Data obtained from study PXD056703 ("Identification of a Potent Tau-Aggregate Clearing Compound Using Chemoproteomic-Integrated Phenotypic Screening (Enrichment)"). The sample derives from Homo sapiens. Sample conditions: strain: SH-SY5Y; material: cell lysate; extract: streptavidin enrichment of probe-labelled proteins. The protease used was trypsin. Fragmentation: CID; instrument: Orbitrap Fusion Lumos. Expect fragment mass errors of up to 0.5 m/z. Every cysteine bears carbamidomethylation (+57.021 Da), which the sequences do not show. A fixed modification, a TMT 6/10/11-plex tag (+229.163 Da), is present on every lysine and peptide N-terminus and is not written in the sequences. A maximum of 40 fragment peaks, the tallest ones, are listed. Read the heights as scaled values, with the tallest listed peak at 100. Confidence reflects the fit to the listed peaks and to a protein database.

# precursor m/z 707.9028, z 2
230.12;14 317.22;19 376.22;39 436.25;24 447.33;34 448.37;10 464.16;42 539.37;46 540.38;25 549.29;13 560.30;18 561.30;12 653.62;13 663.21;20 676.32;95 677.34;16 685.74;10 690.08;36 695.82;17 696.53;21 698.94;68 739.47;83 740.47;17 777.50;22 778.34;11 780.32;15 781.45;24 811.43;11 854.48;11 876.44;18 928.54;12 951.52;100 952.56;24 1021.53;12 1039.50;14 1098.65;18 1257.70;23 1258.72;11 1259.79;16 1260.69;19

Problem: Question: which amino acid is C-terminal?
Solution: Lysine [K].

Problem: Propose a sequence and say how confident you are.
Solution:
#1 SFPDTVYK: 99%

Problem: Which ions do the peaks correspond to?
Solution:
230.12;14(?) 317.22;19(b1) 376.22;39(y1) 436.25;24(a2) 447.33;34(?) 448.37;10(?) 464.16;42(b2) 539.37;46(y2) 540.38;25(?) 549.29;13(?) 560.30;18(?) 561.30;12(b3) 653.62;13(?) 663.21;20(?) 676.32;95(b4) 677.34;16(b4 13C) 685.74;10(?) 690.08;36(?) 695.82;17(?) 696.53;21(?) 698.94;68(precursor-H2O^2) 739.47;83(y4) 740.47;17(y4 13C) 777.50;22(b5) 778.34;11(b5 13C) 780.32;15(?) 781.45;24(?) 811.43;11(?) 854.48;11(y5) 876.44;18(b6) 928.54;12(?) 951.52;100(y6) 952.56;24(y6 13C) 1021.53;12(b7-H2O) 1039.50;14(b7) 1098.65;18(y7) 1257.70;23(?) 1258.72;11(?) 1259.79;16(?) 1260.69;19(?)

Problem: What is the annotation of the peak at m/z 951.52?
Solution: The peak at m/z 951.52 is the ion y6, which here means the last 6 residues (PDTVYK), charge 1+.